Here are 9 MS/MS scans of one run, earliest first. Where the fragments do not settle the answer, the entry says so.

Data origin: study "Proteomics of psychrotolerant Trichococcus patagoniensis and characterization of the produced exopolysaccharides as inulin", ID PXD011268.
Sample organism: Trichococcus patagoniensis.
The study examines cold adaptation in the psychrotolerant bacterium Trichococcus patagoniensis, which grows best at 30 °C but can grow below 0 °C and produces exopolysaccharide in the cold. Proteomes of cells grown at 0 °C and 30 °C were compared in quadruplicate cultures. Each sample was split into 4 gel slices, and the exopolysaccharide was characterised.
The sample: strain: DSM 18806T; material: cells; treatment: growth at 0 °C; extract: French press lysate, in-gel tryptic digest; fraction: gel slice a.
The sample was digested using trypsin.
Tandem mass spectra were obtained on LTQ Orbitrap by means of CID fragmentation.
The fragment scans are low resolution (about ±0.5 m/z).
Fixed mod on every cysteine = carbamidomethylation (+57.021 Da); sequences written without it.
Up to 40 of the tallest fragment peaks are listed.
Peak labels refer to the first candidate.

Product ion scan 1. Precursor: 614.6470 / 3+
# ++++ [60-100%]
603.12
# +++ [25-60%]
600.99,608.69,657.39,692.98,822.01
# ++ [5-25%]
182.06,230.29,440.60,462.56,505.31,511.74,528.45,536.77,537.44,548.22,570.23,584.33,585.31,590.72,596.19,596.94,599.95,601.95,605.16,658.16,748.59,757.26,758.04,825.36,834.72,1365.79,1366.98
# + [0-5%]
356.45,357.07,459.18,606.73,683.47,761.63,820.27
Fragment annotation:
459.18	y3 +RQR
230.29	y3^2
536.77	y8^2
600.99	y9^2 +K
657.39	y10^2 +I
692.98	y11^2 +A
462.56	y11^3
757.26	y12^2 +E
505.31	y12^3
822.01	y13^2 +E
548.22	y13^3
834.72	b14^2
748.59	y12-H2O^2
182.06	b2-H2O
1365.79	b12-H2O
683.47	b12-H2O^2
825.36	b14-H2O^2
608.69	parent-H2O^3
Sequences that fit: {"QAEEAIKQNQQDRQR": "99%"}
Molecular formula: C73H124N28O28
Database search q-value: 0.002
Precursor neutral mass: 1840.919 Da
Residues whose order the peaks leave open: Q1-A2, Q8-D12, R13-Q14

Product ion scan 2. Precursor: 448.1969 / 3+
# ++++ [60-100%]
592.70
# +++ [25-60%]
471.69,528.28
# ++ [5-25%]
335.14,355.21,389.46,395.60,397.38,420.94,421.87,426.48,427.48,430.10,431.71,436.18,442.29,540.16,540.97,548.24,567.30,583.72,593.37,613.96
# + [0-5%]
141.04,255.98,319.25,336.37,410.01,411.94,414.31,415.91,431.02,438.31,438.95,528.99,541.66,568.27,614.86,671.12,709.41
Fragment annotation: none made
Sequences that fit: not identified
Precursor neutral mass: 1341.569 Da

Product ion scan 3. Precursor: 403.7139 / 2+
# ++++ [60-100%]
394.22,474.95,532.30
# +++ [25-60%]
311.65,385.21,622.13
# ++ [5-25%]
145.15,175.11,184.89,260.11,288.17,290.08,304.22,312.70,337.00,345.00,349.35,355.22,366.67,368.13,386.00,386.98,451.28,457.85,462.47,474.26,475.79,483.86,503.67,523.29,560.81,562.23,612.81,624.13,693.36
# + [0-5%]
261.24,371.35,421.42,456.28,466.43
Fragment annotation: none made
Sequences that fit: unknown
Precursor neutral mass: 805.413 Da

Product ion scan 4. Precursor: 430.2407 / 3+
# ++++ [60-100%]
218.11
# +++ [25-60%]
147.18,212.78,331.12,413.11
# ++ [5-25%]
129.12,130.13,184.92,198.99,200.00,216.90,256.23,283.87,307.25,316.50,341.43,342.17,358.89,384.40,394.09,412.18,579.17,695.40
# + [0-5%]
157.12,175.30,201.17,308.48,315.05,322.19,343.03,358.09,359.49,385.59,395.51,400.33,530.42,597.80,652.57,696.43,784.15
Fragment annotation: none made
Sequences that fit: not identified
Precursor neutral mass: 1287.700 Da

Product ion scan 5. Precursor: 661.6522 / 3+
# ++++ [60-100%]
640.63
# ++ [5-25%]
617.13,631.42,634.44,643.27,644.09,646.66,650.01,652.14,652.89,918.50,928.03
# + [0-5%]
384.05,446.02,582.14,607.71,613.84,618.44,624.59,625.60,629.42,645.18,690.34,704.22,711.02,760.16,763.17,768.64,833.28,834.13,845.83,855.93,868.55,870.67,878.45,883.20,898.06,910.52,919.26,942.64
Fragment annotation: none made
Sequences that fit: unidentified
Precursor neutral mass: 1981.935 Da

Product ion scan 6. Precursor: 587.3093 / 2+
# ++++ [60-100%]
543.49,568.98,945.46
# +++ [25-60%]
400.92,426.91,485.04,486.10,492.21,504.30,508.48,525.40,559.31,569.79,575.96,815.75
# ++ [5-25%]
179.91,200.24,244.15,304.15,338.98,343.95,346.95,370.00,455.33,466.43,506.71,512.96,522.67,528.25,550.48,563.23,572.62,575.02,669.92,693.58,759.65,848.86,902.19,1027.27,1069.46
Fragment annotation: none made
Sequences that fit: no reliable match
Precursor neutral mass: 1172.604 Da

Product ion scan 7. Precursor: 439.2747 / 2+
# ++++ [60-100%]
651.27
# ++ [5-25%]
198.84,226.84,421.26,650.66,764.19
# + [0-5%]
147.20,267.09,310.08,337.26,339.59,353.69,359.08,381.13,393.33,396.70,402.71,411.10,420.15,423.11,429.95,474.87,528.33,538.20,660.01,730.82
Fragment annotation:
538.20	y4
651.27	y5 +L
764.19	y6 +L
226.84	b2 +IL
198.84	a2
Sequences that fit: {"ILLYEVK": "70%"}
Precursor neutral mass: 876.535 Da

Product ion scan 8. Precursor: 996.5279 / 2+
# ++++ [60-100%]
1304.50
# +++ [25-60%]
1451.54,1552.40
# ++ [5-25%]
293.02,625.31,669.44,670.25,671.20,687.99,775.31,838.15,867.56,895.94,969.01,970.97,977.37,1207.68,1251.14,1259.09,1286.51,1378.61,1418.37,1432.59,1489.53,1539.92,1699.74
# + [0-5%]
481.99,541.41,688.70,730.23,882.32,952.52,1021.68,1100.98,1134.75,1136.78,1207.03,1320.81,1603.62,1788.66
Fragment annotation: none made
Sequences that fit: no peptide assigned
Precursor neutral mass: 1991.041 Da

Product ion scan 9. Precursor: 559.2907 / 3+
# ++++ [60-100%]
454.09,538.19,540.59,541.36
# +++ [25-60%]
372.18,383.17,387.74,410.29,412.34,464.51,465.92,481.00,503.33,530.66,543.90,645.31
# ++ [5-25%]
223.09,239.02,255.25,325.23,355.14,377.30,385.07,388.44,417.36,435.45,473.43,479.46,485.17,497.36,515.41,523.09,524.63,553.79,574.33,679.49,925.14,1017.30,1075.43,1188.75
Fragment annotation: none made
Sequences that fit: unassigned
Precursor neutral mass: 1674.850 Da